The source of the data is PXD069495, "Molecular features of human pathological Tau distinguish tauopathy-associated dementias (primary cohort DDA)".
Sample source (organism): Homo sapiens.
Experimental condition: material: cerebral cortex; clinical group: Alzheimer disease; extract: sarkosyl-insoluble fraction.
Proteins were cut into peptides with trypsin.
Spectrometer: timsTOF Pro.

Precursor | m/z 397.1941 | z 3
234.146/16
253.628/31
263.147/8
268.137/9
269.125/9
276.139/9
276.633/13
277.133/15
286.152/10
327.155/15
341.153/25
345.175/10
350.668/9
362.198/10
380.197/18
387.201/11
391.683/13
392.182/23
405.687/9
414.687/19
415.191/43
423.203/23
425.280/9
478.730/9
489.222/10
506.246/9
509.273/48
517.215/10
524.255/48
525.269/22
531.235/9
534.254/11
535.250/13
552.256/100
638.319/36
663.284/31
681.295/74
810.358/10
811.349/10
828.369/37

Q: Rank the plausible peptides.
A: EREHEFQSK
Match probability: 0.99
Other possibilities: none found

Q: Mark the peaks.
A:
b4: 552.26
b5: 681.30
y4: 509.27
b3: 415.19
b6: 828.37
y5: 638.32
b5-H2O: 663.28
b5++: 341.15
b6++: 414.69
y2: 234.15
b4++: 276.63
a3: 387.20
b6-H2O: 810.36
y3-NH3: 345.18
b6-NH3: 811.35
b2: 286.15
b6-H2O++: 405.69
b2-H2O: 268.14
b2-NH3: 269.13